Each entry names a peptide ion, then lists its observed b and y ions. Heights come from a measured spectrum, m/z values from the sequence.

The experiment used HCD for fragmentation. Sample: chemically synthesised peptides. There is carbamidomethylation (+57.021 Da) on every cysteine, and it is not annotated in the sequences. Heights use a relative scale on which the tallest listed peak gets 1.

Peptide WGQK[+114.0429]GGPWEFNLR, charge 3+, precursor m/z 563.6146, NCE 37
m/z 678.3569 (1.000) y5
m/z 549.3143 (0.890) y4
m/z 864.4363 (0.570) y6
m/z 1075.5320 (0.260) y9
m/z 175.1190 (0.240) y1
m/z 402.2459 (0.240) y3
m/z 961.4890 (0.160) y7
m/z 728.3475 (0.130) b6
m/z 1018.5105 (0.110) y8
m/z 288.2030 (0.100) y2
m/z 481.2481 (0.080) y7^2+
m/z 372.1666 (0.060) b3
m/z 244.1080 (0.050) b2
m/z 614.3045 (0.040) b4
m/z 671.3260 (0.040) b5
m/z 825.4002 (0.030) b7
m/z 1317.6698 (0.030) y10
m/z 336.1666 (0.020) b5^2+
m/z 659.3386 (0.020) y10^2+
m/z 1011.4796 (0.020) b8
m/z 723.3679 (0.010) y11^2+

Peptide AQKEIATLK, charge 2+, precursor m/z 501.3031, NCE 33
m/z 802.5033 (1.000) y7
m/z 674.4083 (0.650) y6
m/z 147.1128 (0.470) y1
m/z 200.1030 (0.440) b2
m/z 545.3657 (0.340) y5
m/z 432.2816 (0.290) y4
m/z 401.7553 (0.240) y7^2+
m/z 260.1969 (0.190) y2
m/z 361.2445 (0.190) y3
m/z 570.3246 (0.060) b5
m/z 465.7846 (0.050) y8^2+
m/z 641.3617 (0.050) b6
m/z 742.4094 (0.050) b7
m/z 328.1979 (0.030) b3
m/z 428.2504 (0.020) b8^2+
m/z 930.5618 (0.020) y8

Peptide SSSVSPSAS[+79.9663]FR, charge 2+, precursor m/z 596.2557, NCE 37
m/z 175.1190 (1.000) y1
m/z 322.1874 (0.490) y2
m/z 175.0713 (0.460) b2
m/z 744.3076 (0.310) y6
m/z 262.1034 (0.190) b3
m/z 372.6574 (0.160) y6^2+
m/z 361.1718 (0.080) b4